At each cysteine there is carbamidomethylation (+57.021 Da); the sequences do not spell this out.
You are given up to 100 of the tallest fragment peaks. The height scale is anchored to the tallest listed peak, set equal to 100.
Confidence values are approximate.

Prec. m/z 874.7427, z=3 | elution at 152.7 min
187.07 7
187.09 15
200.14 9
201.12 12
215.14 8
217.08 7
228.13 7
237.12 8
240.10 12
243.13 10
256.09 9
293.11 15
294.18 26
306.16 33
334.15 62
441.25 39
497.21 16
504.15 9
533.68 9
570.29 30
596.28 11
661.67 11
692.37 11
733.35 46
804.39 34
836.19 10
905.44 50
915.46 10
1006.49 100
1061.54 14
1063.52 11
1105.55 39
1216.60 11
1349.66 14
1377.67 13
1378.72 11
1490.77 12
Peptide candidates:
* FWYVDGTDYLEQVTTAYEFFK, high, 99%
Modified residues: none; Calculated mass: 2621.2002 Da; Precursor mass error: +2.3 ppm; Matched intensity: 77%; Bond coverage: 11 of 20; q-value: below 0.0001; Order taken from the database: F1-W2, D5-Q12, F20-K21
Marked peaks: 200.14 [QV-CO internal]; 201.12 [VT internal]; 215.14 [LE-CO internal]; 217.08 [TD internal]; 228.13 [QV internal]; 243.13 [LE internal]; 293.11 [YE internal]; 294.18 [y2]; 306.16 [a2]; 334.15 [b2]; 441.25 [y3]; 497.21 [b3]; 570.29 [y4]; 596.28 [b4]; 733.35 [y5]; 804.39 [y6]; 905.44 [y7]; 1006.49 [y8]; 1063.52 [y18++]; 1105.55 [y9]; 1216.60 [y10-NH3]

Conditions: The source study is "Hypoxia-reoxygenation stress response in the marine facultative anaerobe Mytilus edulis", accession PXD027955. The sample originates from Mytilus edulis. The sample: material: digestive gland mitochondria; extract: phosphoprotein enrichment; treatment: normoxic control. The peptides result from digestion with trypsin. The instrument was Q Exactive.